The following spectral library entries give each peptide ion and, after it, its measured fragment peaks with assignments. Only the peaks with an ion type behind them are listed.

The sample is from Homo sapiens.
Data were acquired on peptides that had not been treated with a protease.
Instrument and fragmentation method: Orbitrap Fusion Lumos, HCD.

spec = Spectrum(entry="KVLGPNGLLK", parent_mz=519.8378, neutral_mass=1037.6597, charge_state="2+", msms=[(129.102, 80, "y1-H2O"), (147.113, 10, "y1"), (211.144, 7, "b2-NH3"), (228.170, 8, "b2"), (511.325, 13, "precursor-NH3++"), (641.402, 11, "y6"), (666.395, 6, "b7"), (698.421, 42, "y7"), (779.478, 9, "b8"), (811.504, 100, "y8"), (892.561, 10, "b9"), (910.574, 37, "y9")])
Probability correct: 99%

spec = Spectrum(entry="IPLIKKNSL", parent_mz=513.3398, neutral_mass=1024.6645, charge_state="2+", msms=[(132.102, 2, "y1"), (183.149, 11, "a2"), (201.124, 2, "y2-H2O"), (211.144, 12, "b2"), (219.134, 2, "y2"), (324.228, 5, "b3"), (408.271, 5, "y7++"), (447.792, 5, "b8++"), (448.288, 7, "y8-NH3++"), (456.797, 100, "y8++"), (461.272, 5, "y4"), (504.334, 4, "precursor-H2O++"), (504.833, 4, "precursor-H2O++ 13C"), (589.367, 9, "y5"), (684.441, 2, "y6-H2O"), (702.451, 15, "y6"), (798.509, 2, "y7-NH3"), (815.535, 15, "y7"), (895.564, 2, "y8-NH3"), (912.588, 13, "y8")])
Probability correct: 99%